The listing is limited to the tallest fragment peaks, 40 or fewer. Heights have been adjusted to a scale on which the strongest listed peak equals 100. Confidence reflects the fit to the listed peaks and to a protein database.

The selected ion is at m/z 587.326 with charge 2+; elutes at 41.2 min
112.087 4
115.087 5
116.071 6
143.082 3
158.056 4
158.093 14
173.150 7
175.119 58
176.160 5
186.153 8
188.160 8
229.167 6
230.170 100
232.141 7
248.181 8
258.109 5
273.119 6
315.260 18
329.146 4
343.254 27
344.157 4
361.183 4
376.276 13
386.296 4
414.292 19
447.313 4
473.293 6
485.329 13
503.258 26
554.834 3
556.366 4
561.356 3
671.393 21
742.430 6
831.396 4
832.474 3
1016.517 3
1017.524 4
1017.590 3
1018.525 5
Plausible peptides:
1. (tmt)-LAAADAAADR (0.99)
PTMs: a TMT 6/10/11-plex tag on the N-terminus
Elemental formula: C46[13C]4H85N14[15N]O17
Calculated monoisotopic mass: 1172.6352 Da
Share of listed intensity explained: 77%
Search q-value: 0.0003
Precursor neutral mass: 1172.637 Da
Stretches of unproven order: A8-D9
Ions assigned: {"112.087": "immonium R-NH3", "115.087": "internal AA-CO", "143.082": "internal AA", "158.093": "y1-NH3", "175.119": "y1", "230.170": "tag ion", "258.109": "internal AAD", "273.119": "y2-NH3", "315.260": "a1", "329.146": "internal AAAD", "343.254": "b1", "344.157": "y3-NH3", "361.183": "y3", "386.296": "a2", "414.292": "b2", "485.329": "b3", "503.258": "y5", "556.366": "b4", "671.393": "b5", "742.430": "b6", "831.396": "y9"}

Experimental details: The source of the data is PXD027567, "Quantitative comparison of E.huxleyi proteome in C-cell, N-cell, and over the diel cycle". Organism: Emiliania huxleyi. Digested with trypsin. Fragmentation: HCD; instrument: Q Exactive HF.